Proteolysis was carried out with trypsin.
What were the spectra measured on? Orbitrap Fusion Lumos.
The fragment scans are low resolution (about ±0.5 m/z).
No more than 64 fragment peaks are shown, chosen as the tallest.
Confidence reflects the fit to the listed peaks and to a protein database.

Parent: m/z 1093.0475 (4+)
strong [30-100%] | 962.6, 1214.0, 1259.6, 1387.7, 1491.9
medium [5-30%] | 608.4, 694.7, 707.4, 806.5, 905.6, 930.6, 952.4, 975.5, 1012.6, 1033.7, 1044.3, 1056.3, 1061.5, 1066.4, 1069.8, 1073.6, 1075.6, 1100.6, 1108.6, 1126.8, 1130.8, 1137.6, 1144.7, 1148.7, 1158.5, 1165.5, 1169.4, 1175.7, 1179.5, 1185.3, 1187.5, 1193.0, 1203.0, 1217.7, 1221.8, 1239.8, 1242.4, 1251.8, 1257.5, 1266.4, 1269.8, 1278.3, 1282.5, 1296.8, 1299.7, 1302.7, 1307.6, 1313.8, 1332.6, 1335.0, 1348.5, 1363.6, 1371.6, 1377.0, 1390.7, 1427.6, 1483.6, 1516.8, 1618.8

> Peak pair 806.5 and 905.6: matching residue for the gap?
The spacing comes out at 99.1. That corresponds to valine (V), residue mass 99.1.

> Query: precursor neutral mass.
(m/z − 1.00728) × 4 = 4368.161 Da.

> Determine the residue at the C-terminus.
R = arginine.

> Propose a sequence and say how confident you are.
VYGLRNVQAEEMVEFSSGLKGMSLNLEPDNVGVVVFGNDR, very high

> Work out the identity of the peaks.
y5+ 608.4
y6+ 707.4
y7+ 806.5
y8+ 905.6
b8+ 930.6
y9+ 962.6
y10+ 1061.5
y21++ or b10+ 1130.8
y11+ 1175.7
b22++ 1214.0
b11+ 1259.6
y25++ 1302.7
b24++ 1313.8
y13+ 1387.7
b12+ 1390.7
b27++ 1491.9
y14+ 1516.8
b14+ 1618.8

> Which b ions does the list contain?
b8, b11, b12, b14, b22, b24 and b27.